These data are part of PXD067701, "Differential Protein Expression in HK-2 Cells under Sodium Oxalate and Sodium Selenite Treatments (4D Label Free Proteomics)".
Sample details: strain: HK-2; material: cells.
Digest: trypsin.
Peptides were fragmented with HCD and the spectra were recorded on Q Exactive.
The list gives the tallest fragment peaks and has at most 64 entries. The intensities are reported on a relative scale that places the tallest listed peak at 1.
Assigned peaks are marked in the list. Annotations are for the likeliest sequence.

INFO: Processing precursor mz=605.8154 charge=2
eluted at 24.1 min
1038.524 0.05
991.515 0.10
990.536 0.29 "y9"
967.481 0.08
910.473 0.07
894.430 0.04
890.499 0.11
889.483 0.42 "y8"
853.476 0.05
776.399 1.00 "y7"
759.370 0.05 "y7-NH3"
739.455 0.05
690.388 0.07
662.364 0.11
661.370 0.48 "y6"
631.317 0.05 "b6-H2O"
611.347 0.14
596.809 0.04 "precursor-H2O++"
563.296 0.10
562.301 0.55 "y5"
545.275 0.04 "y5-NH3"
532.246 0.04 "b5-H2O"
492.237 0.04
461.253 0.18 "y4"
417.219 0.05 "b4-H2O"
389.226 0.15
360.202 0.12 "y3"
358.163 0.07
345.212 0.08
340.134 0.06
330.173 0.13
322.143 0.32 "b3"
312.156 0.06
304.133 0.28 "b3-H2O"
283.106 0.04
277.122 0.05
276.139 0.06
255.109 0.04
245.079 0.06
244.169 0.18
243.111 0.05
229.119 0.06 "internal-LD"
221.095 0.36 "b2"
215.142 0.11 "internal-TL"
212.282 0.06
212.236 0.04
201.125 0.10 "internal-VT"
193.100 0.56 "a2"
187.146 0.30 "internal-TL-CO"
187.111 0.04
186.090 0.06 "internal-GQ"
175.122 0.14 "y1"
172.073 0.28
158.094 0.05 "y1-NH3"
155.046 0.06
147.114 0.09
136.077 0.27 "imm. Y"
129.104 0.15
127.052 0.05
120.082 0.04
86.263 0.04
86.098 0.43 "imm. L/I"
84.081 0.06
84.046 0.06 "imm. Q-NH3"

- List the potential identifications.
  GYTLDVTTGQR, 0.99

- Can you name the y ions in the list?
  y1, y3, y4, y5, y6, y7, y8 and y9.

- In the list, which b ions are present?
  b2 and b3.